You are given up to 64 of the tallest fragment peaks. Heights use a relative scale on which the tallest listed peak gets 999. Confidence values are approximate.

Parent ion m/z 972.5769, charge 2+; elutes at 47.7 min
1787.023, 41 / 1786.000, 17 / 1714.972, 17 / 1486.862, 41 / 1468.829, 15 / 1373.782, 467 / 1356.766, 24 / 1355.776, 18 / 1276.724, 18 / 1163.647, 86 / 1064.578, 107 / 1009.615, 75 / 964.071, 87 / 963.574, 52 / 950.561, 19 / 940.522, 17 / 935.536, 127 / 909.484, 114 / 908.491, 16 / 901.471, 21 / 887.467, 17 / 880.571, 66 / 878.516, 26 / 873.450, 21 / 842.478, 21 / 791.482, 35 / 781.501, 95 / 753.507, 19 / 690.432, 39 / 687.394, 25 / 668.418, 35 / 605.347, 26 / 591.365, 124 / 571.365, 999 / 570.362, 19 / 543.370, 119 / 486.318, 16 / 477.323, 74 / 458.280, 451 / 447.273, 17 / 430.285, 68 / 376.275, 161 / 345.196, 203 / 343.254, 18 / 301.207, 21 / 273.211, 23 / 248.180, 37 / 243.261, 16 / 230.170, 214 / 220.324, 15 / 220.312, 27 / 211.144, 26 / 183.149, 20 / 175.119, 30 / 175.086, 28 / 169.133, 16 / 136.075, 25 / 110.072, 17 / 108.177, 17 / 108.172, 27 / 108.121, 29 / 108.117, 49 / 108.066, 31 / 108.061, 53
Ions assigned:
m/z 376.28: y1 +K[TMT6plex]
m/z 477.32: y2 +T
m/z 591.37: y3 +N
m/z 690.43: y4 +V
m/z 791.48: y5 +T
m/z 878.52: y6 +S
m/z 935.54: y7 +G
m/z 1064.58: y8 +E
m/z 1163.65: y9 +V
m/z 1276.72: y10 +I
m/z 1373.78: y11 +P
m/z 687.39: y11 2+
m/z 1486.86: y12 +L
m/z 345.20: b1 +[TMT6plex]-D
m/z 458.28: b2 +L
m/z 571.37: b3 +L
m/z 668.42: b4 +P
m/z 781.50: b5 +I
m/z 880.57: b6 +V
m/z 1009.62: b7 +E
m/z 1355.78: y11-H2O
m/z 1356.77: y11-NH3
m/z 430.29: a2
m/z 543.37: a3
m/z 753.51: a5
m/z 963.57: precursor-H2O 2+
m/z 183.15: LP-CO internal
m/z 211.14: LP internal
m/z 230.17: whole tag
m/z 964.07: precursor-H2O 2+ isotope
Top hit: [TMT6plex]-DLLPIVEGSTVNTK[TMT6plex], 0.99
Mods: a TMT 6/10/11-plex tag on the N-terminus and a TMT 6/10/11-plex tag on K14; Calculated mass: 1943.1345 Da; Mass error: +2.4 ppm; Share of listed intensity explained: 81%; Backbone bonds with an ion: 13 of 13; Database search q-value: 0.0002; Source protein: ATP-dependent protease ATPase subunit HslU (hslU, A0A6P1ZLK7); Stretches of unproven order: none

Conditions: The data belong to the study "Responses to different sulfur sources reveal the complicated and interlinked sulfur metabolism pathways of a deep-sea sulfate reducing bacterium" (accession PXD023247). The material is from Oceanidesulfovibrio marinus. Recorded for this sample: run type: fraction series; strain: CS1; material: cells. Proteolysis was carried out with trypsin. These are HCD spectra acquired on Q Exactive Plus.